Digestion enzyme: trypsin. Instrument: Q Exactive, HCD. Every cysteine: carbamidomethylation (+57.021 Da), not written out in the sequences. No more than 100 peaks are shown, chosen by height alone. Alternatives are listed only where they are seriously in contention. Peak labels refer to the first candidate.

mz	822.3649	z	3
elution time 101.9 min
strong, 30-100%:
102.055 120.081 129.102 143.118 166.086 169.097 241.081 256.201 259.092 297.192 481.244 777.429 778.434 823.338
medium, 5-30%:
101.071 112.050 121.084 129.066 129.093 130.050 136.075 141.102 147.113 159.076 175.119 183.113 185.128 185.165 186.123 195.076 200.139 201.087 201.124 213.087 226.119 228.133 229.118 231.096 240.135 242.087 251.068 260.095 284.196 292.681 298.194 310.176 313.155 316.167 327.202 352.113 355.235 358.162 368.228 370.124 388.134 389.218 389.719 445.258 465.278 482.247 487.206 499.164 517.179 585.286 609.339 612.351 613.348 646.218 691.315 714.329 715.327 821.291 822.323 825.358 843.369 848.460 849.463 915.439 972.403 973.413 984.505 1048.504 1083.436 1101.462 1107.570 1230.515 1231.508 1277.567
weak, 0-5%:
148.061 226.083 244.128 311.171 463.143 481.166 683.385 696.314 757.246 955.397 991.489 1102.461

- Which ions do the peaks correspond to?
  120.081 is Imm-F; 102.055 is Imm-E; 777.429 is y7; 481.244 is y4; 297.192 is internal PAK; 778.434 is y7 13C; 166.086 is y1; 370.124 is internal EEE-H2O; 388.134 is internal EEE; 200.139 is a2; 389.218 is y7++; 316.167 is internal PAF; 612.351 is internal PAKPAF; 228.133 is b2; 313.155 is y2; 465.278 is internal PAKPA; 1101.462 is b9; 848.460 is y8; 609.339 is y5; 843.369 is b7; 101.071 is a1; 517.179 is internal EEEE; 482.247 is y4 13C; 327.202 is b3; 240.135 is internal APA; 121.084 is Imm-F 13C; 714.329 is b6; 585.286 is b5; 487.206 is internal VEEE; 310.176 is b3-NH3; 613.348 is internal PAKPAF 13C; 368.228 is internal APAK; 715.327 is b6 13C; 825.358 is b7-H2O; 389.719 is y7++ 13C; 849.463 is y8 13C; 298.194 is internal PAK 13C; 358.162 is internal VEE; 696.314 is b6-H2O; 1102.461 is b9 13C

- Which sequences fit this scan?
  1) QVVEEEEEEEEEEAPAKPAFF [99%]